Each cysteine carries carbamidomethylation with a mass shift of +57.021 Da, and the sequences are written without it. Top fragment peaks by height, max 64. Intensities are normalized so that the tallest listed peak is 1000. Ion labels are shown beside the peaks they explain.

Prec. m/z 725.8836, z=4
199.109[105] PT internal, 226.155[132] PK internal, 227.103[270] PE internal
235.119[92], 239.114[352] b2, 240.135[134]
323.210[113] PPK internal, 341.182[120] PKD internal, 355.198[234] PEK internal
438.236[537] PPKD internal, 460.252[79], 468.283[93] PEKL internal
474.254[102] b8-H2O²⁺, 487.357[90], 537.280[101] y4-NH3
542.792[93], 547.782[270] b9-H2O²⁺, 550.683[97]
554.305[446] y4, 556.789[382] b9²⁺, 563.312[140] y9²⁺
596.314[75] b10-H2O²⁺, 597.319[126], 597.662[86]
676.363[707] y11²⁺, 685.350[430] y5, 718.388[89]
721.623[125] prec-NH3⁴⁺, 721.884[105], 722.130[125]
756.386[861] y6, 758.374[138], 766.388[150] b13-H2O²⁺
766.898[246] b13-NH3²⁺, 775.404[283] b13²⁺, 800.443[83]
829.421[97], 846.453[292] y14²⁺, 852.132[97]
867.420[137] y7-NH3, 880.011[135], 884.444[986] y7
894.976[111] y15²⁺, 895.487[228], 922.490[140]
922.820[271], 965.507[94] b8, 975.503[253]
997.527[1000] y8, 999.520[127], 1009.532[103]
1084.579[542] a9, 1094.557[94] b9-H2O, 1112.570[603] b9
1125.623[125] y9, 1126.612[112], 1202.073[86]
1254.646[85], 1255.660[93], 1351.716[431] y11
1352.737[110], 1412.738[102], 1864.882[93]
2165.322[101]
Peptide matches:
- HTQIRPTMFPPKDPEKLQAMHLER: very strong, 99%
PTMs: none
Precursor error: +3.6 ppm
Intensity explained: 75%
Backbone bonds with an ion: 11 of 23
From protein: RNA cytosine C(5)-methyltransferase NSUN2 (NSUN2, Q08J23)
Protein's organism: Homo sapiens
Precursor neutral mass: 2899.505 Da

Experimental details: Sampled organism(s): Homo sapiens. Sample conditions: material: cultured colon cancer cells; method: Q Exactive LC-MS/MS. Enzyme: trypsin. Frag. method: HCD.